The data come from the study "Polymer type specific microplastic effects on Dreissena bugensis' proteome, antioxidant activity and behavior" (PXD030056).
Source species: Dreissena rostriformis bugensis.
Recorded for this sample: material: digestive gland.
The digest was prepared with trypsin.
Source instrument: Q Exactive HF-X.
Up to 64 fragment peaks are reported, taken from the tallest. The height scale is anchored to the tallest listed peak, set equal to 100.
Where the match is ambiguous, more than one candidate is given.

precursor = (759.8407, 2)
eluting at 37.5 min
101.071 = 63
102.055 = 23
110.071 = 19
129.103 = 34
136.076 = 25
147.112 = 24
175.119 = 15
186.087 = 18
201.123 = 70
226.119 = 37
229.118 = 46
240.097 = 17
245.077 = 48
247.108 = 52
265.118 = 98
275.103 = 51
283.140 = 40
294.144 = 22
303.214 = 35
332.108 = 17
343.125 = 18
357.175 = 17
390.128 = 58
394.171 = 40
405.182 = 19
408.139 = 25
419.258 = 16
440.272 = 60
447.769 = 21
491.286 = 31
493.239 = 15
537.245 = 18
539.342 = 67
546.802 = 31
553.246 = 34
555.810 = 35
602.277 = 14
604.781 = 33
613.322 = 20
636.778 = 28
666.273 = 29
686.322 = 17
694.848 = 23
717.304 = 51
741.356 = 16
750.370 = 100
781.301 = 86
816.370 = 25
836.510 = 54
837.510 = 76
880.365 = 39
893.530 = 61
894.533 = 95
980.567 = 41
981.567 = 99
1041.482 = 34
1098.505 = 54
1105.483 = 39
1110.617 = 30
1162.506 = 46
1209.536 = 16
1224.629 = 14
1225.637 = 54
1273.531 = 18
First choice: VEQGPQVDEDQM(+15.99)K
How sure: 0.99
Mods: oxidation on M12
Precursor error: +0.0 ppm
Explained intensity: 35%
Backbone bonds with an ion: 8 of 12
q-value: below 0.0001
Protein match: aldehyde dehydrogenase (NAD(+)) (DPMN_103504, A0A9D4HA63)
Fragment matches:
101.071 = 63 "Imm-Q"
102.055 = 23 "Imm-E"
110.071 = 19 "unknown"
129.103 = 34 "y1-H2O"
136.076 = 25 "unknown"
147.112 = 24 "y1"
175.119 = 15 "unknown"
186.087 = 18 "unknown"
201.123 = 70 "a2"
226.119 = 37 "unknown"
229.118 = 46 "b2"
240.097 = 17 "unknown"
245.077 = 48 "unknown"
247.108 = 52 "unknown"
265.118 = 98 "unknown"
275.103 = 51 "unknown"
283.140 = 40 "int QGP"
294.144 = 22 "y2"
303.214 = 35 "unknown"
332.108 = 17 "unknown"
343.125 = 18 "unknown"
357.175 = 17 "b3"
390.128 = 58 "unknown"
394.171 = 40 "unknown"
405.182 = 19 "y3-NH3"
408.139 = 25 "unknown"
419.258 = 16 "unknown"
440.272 = 60 "unknown"
447.769 = 21 "unknown"
491.286 = 31 "unknown"
493.239 = 15 "b5-H2O"
537.245 = 18 "unknown"
539.342 = 67 "unknown"
546.802 = 31 "unknown"
553.246 = 34 "y9^2"
555.810 = 35 "unknown"
602.277 = 14 "y5-CH4SO"
604.781 = 33 "unknown"
613.322 = 20 "unknown"
636.778 = 28 "y11-H2O^2"
666.273 = 29 "y5"
686.322 = 17 "unknown"
694.848 = 23 "unknown"
717.304 = 51 "y6-CH4SO"
741.356 = 16 "unknown"
750.370 = 100 "unknown"
781.301 = 86 "y6"
816.370 = 25 "y7-CH4SO"
836.510 = 54 "unknown"
837.510 = 76 "unknown"
880.365 = 39 "y7"
893.530 = 61 "unknown"
894.533 = 95 "unknown"
980.567 = 41 "unknown"
981.567 = 99 "unknown"
1041.482 = 34 "y9-CH4SO"
1098.505 = 54 "y10-CH4SO"
1105.483 = 39 "y9"
1110.617 = 30 "unknown"
1162.506 = 46 "y10"
1209.536 = 16 "unknown"
1224.629 = 14 "unknown"
1225.637 = 54 "unknown"
1273.531 = 18 "y11-NH3"